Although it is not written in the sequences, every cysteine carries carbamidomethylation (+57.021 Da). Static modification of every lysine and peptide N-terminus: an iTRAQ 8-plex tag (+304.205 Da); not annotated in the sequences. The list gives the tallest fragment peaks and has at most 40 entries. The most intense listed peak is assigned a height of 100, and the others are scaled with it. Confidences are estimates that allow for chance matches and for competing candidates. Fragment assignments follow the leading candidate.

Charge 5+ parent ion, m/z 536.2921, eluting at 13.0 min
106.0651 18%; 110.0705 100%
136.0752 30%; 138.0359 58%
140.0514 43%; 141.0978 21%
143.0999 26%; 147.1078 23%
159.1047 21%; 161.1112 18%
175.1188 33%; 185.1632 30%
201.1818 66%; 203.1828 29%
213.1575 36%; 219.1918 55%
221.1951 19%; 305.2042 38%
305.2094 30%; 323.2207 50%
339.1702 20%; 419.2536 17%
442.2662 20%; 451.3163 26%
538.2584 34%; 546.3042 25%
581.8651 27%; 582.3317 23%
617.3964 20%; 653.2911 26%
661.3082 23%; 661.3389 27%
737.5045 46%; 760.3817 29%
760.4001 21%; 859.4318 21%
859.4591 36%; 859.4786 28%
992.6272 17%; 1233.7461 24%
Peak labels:
- 136.08: immonium Y
- 175.12: y1+
- 305.21: intact tag
- 538.26: y4+
- 581.87: b6++
- 617.40: b7++
- 653.29: y5+
- 737.50: b1+
- 992.63: b4+
- 1233.75: b7+
Sequence: KPTGLGAPPSGPPSTADAYER
How sure: 0.90
PTMs: only the fixed ones | Calculated monoisotopic mass: 2676.4333 Da | Error: -3.4 ppm | Matched intensity: 23% | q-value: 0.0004 | Neutral mass: 2676.424 Da

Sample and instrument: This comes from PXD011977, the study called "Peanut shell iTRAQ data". The sample is from Arachis hypogaea. Experimental condition: run type: fraction series; material: shell; extract: high-pH reversed-phase peptide fraction; itraq channels: mixed treatment conditions. Proteolysis: trypsin. Mass spectrometer used: TripleTOF 5600.